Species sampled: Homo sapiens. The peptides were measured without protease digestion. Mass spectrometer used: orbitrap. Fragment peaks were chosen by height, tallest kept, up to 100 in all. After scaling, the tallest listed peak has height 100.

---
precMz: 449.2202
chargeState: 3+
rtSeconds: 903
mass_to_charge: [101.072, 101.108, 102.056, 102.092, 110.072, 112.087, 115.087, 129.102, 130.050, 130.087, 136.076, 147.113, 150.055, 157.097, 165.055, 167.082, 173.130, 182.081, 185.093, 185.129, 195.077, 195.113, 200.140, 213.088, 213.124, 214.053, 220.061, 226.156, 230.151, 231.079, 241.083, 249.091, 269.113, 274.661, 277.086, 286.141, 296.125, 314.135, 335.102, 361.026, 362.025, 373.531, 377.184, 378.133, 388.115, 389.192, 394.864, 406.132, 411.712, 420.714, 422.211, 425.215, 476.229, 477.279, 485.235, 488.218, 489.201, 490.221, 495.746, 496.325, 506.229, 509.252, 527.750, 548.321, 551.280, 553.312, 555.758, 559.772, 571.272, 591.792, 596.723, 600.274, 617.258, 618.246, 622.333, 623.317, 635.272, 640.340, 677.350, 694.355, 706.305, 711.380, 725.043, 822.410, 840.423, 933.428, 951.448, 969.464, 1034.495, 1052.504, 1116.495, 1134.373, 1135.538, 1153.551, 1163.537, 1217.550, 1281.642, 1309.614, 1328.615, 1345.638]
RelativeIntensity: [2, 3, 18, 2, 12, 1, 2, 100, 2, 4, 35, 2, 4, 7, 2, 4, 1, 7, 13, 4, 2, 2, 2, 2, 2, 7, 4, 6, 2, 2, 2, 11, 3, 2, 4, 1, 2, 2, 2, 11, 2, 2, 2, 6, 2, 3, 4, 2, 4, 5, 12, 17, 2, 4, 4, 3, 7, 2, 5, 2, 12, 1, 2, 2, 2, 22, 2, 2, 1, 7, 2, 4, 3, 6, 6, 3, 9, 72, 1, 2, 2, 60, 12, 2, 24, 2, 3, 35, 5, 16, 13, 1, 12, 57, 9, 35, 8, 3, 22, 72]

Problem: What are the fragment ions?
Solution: 640.34 (y5); 1345.64 (precursor); 711.38 (y6); 1153.55 (y10-64); 1217.55 (y10); 136.08 (immonium Y); 969.46 (y8); 840.42 (y7); 553.31 (y4); 102.06 (immonium E); 425.22 (y3); 1052.50 (y9-64); 1116.50 (y9); 506.23 (b4); 249.09 (internal TM[Oxidation]); 635.27 (b5); 182.08 (y1); 489.20 (b4-17); 618.25 (b5-17); 378.13 (internal TM[Oxidation]E); 622.33 (y5-18); 420.71 (y7(2+)); 600.27 (y10-18(2+)); 411.71 (y7-18(2+)); 277.09 (internal M[Oxidation]E); 485.24 (y8(2+)); 617.26 (b5-18); 101.11 (a1); 951.45 (y8-18); 269.11 (y2); 488.22 (b4-18); 623.32 (y5-17); 476.23 (y8-18(2+)); 230.15 (b2); 706.31 (b6); 694.36 (y6-17); 213.12 (b2-17); 231.08 (internal TM[Oxidation]-18); 406.13 (internal M[Oxidation]EE); 388.12 (internal M[Oxidation]EE-18); 822.41 (y7-18); 377.18 (b3); 571.27 (b5-64); 112.09 (immonium R-17)

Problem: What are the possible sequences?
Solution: KTM[Oxidation]EEASKRSY
Reliability: secure, 99%

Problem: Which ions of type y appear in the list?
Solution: y1, y2, y3, y4, y5, y6, y7, y8, y9 and y10.

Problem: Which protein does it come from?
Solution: Glycylpeptide N-tetradecanoyltransferase 1 (NMT1, P30419), residues 107 to 117.

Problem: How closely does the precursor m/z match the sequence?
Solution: With a calculated m/z of 449.2187, the error comes to +3.3 ppm.